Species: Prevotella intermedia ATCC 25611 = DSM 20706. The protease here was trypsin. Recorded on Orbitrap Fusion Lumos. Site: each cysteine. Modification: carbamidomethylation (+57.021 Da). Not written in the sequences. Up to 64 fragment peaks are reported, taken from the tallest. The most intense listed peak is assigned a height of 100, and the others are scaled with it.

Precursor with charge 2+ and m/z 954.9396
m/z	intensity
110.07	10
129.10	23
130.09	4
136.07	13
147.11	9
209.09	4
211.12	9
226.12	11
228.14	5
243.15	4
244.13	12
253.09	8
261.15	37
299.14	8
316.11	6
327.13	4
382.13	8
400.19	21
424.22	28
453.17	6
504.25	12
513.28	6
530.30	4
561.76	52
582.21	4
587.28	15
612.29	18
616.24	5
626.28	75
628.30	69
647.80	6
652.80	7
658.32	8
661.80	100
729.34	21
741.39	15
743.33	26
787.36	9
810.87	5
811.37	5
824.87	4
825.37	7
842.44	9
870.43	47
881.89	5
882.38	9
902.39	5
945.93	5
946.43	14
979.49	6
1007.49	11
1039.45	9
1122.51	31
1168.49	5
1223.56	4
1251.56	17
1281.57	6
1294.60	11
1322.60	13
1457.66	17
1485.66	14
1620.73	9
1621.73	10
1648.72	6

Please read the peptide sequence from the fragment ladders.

The precursor's neutral mass is 1907.865 Da, given m/z 954.9396 and charge 2+.

y ladder, read from the C-terminal end, beginning with water plus a proton (19.018):
y1 147.11: +128.09 = K
y2 261.15: +114.04 = N
y3 424.22: +163.07 = Y
y4 587.28: +163.06 = Y
y5 658.32: +71.04 = A
y6 787.36: +129.04 = E
y7 902.39: +115.03 = D
y8 1039.45: +137.06 = H
y9 1168.49: +129.04 = E
y10 1281.57: +113.08 = L/I
From the end of the y ladder to the whole peptide (MH+): 627.30 = an open gap

b fragments, read from the N-terminus, starting with one proton (1.007):
b2 228.14: +227.13 = a gap that fits A + R, or L/I + N, or Q + V (order open)
b4 400.19: +172.05 = a gap that fits D + G (order open)
b5 513.28: +113.09 = L/I
b6 628.30: +115.02 = D
b7 741.39: +113.09 = L/I
b8 870.43: +129.04 = E
b9 1007.49: +137.06 = H
b10 1122.51: +115.02 = D
b11 1251.56: +129.05 = E
b12 1322.60: +71.04 = A
b13 1485.66: +163.06 = Y
b14 1648.72: +163.06 = Y
Last b ion to whole peptide (MH+, less water): 242.14 = a gap that fits E + L/I, or K + N (order open)

What the steps support is {227.13}{172.05}LDLEHDEAYYNK; they leave the rest open. Any L could be I.

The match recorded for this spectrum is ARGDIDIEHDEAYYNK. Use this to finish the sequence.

Gap 227.13 -> AR (227.138)
Gap 172.05 -> GD (172.048)
Peptide mass: 1907.865 Da (calculated).

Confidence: 0.99
Ions assigned: 147.11: y1, 261.15: y2, 424.22: y3, 587.28: y4, 658.32: y5, 787.36: y6, 902.39: y7, 1039.45: y8, 1168.49: y9, 1281.57: y10, 228.14: b2, 400.19: b4, 513.28: b5, 628.30: b6, 741.39: b7, 870.43: b8, 1007.49: b9, 504.25: b9++, 1122.51: b10, 561.76: b10++, 1251.56: b11, 626.28: b11++, 1322.60: b12, 661.80: b12++, 1485.66: b13, 743.33: b13++, 1648.72: b14, 824.87: b14++, 881.89: b15++, 129.10: y1-H2O, 130.09: y1-NH3, 243.15: y2-H2O, 244.13: y2-NH3, 211.12: b2-NH3, 652.80: b12-H2O++, 842.44: a8, 979.49: a9, 1223.56: a11, 1294.60: a12, 1457.66: a13, 1620.73: a14, 945.93: prec-H2O++, 946.43: prec-NH3++, 253.09: internal HD, 299.14: internal YY-CO, 316.11: internal DEA, 327.13: internal YY, 382.13: internal EHD, 453.17: internal HDEA, 110.07: imm(H), 136.07: imm(Y), 825.37: b14++ iso1, 882.38: b15++ iso1, 1621.73: a14 iso1